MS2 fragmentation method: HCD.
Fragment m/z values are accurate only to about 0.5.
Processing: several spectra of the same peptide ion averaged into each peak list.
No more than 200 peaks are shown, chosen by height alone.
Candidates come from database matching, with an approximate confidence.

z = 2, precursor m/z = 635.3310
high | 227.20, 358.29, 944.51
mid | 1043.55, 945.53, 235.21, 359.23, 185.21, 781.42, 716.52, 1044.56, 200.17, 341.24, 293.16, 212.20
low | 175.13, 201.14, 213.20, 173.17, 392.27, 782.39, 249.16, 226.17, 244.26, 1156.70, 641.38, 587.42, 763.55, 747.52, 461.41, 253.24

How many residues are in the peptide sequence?
10 residues.

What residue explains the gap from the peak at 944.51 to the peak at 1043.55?
The separation is 99.04, consistent with valine (V) at residue mass 99.07.

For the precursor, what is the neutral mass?
By the relation M = (m/z − 1.00728) × 2, M is 1268.647 Da.

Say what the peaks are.
227.20 -> b2; 244.26 -> y2-NH3; 341.24 -> y3-NH3; 358.29 -> y3; 359.23 -> y3 isotope; 461.41 -> a4; 781.42 -> y6 or b6; 944.51 -> y7; 945.53 -> y7 isotope; 1043.55 -> y8; 1044.56 -> y8 isotope; 1156.70 -> y9

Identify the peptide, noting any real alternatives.
1) ILVYEYMPNK 0.99

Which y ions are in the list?
y3, y7, y8 and y9.

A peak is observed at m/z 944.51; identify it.
At m/z 944.51: y7, corresponding to the last 7 residues (YEYMPNK), charge 1+.